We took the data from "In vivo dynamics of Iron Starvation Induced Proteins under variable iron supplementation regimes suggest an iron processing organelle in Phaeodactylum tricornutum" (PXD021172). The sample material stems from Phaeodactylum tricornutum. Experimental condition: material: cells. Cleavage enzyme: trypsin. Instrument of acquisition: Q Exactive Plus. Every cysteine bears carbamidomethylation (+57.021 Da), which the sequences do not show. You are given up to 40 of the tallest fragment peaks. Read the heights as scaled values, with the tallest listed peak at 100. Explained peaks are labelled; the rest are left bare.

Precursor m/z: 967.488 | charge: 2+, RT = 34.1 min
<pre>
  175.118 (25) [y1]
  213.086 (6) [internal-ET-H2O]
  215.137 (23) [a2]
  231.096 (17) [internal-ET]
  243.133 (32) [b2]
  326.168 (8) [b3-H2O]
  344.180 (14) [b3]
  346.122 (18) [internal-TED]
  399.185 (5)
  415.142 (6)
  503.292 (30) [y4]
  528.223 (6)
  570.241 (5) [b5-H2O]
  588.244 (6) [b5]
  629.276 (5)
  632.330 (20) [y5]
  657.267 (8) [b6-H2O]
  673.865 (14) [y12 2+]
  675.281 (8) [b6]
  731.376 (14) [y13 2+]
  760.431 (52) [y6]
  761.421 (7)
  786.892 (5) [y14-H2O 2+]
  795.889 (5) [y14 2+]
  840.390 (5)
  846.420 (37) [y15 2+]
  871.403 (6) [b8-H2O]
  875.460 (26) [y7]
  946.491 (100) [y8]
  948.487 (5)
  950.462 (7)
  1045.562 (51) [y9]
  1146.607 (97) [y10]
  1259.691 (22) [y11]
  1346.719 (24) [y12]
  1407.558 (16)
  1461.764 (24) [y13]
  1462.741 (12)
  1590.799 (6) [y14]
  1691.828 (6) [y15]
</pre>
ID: LETEDSLTVADKESQIR (confident, 99%)
PTMs: none
Theoretical neutral mass: 1932.9640 Da
Bonds covered: 13 of 16
Protein match: Uncharacterized protein (PTTT1_LOCUS34870, A0A8J9SRC8)
Location: 28-44
Taxon: Phaeodactylum tricornutum
Observed mass: 1932.961 Da